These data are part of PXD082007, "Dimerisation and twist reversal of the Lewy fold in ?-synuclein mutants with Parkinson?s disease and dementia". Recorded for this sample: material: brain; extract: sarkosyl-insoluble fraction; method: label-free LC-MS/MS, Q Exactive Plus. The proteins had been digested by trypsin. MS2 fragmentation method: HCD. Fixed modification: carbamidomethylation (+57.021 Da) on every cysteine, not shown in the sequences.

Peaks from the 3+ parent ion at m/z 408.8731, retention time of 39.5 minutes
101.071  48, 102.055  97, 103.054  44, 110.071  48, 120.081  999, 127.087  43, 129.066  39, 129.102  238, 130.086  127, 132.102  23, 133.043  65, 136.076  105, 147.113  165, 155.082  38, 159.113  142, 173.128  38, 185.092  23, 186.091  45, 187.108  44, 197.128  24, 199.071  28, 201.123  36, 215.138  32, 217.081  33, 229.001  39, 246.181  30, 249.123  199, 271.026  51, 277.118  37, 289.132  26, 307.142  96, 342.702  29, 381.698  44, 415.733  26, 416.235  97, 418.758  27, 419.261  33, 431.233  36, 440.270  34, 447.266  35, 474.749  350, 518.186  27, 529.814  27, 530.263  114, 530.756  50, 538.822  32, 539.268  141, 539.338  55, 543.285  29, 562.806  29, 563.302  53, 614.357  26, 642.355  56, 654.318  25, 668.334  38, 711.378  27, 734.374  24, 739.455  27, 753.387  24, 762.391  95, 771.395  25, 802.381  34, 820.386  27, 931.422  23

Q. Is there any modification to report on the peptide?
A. No, none to report.

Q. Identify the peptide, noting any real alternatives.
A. FESVAREVCK
Posterior probability: 99%

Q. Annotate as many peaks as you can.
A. 147.113 = y1 +K | 307.142 = y2 +C | 762.391 = y6 | 381.698 = y6(2+) | 431.233 = y7(2+) +V | 474.749 = y8(2+) +S | 539.268 = y9(2+) +E | 277.118 = b2 +FE | 129.102 = y1-H2O | 130.086 = y1-NH3 | 289.132 = y2-H2O | 530.263 = y9-H2O(2+) | 249.123 = a2 | 159.113 = internal-SV-CO | 187.108 = internal-SV | 199.071 = internal-ES-H2O | 217.081 = internal-ES | 102.055 = imm E | 120.081 = imm F | 133.043 = imm C(cam)

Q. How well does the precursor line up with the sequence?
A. From the calculated m/z, 408.8729, an error of +0.5 ppm follows.